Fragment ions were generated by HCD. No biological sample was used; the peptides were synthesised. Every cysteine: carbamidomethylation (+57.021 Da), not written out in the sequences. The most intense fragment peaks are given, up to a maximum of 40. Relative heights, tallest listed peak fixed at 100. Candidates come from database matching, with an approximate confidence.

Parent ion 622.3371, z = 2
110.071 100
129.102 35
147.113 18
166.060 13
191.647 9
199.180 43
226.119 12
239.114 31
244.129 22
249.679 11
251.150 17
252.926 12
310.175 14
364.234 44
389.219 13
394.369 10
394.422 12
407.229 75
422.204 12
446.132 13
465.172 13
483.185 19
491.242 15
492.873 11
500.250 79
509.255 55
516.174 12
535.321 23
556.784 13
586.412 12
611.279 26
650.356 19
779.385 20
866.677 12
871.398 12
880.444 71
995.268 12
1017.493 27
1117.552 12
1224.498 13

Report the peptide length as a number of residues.
10 amino acid residues.

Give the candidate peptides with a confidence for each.
#1 IIHTEDKPYK [99%]

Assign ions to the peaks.
110.071 is imm H | 129.102 is y1-H2O | 147.113 is y1 | 199.180 is a2 | 239.114 is int(HT) | 244.129 is int(DK) | 251.150 is int(IH) | 310.175 is y2 | 364.234 is b3 | 389.219 is y3-H2O | 407.229 is y3 | 483.185 is int(HTED) | 500.250 is y8-H2O^2 | 509.255 is y8^2 | 535.321 is y4 | 556.784 is y9-H2O^2 | 650.356 is y5 | 779.385 is y6 | 880.444 is y7 | 1017.493 is y8

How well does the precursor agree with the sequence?
Calculated m/z 622.3377 implies an error of -1.0 ppm.

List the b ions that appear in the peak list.
b3.

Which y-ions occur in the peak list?
y1, y2, y3, y4, y5, y6, y7 and y8.

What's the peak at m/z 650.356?
m/z 650.356: y5, the last 5 residues (DKPYK), charge 1+.